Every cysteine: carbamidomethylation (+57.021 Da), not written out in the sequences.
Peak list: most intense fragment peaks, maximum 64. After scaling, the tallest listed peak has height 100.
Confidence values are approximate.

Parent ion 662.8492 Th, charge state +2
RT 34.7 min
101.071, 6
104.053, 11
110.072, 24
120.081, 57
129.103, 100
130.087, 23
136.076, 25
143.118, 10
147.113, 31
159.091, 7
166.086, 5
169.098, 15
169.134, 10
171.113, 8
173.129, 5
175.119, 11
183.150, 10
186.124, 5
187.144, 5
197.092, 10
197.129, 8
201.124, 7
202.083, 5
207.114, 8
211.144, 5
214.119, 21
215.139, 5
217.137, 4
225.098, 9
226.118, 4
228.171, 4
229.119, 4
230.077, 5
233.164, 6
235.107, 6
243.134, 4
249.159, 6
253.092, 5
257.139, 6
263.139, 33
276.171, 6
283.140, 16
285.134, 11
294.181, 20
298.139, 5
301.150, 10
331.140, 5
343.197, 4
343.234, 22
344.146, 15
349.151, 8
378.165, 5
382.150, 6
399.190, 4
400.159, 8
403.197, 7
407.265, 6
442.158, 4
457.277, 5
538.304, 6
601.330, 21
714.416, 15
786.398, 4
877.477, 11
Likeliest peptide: VNSFYIGSNPVK
Confidence in the match: high
PTMs: none; Formula: C61H93N15O18; Error: +1.2 ppm; Cleavages seen: 8 of 11; Observed mass: 1323.684 Da; Residues the ladder does not order: V1-N2, G7-S8, P10-V11
Fragment ions:
- 129.103: y1-H2O+
- 120.081: immonium F
- 147.113: y1+
- 136.076: immonium Y
- 130.087: y1-NH3+
- 343.234: y3+
- 601.330: y6+
- 214.119: b2+
- 283.140: b3-H2O+
- 714.416: y7+
- 877.477: y8+
- 301.150: b3+
- 197.092: b2-NH3+
- 349.151: internal NSF
- 186.124: a2+
- 457.277: y4+
- 331.140: internal NSF-H2O
- 228.171: y2-H2O+

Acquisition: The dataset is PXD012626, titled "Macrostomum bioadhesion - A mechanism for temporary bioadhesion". Sample source (organism): Macrostomum lignano. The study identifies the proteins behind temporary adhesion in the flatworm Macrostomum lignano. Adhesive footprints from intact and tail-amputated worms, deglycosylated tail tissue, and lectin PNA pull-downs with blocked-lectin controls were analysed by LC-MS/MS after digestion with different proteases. Sample conditions: strain: DV1. Proteolytic enzyme: trypsin. Fragment spectra were generated by HCD and measured on Q Exactive.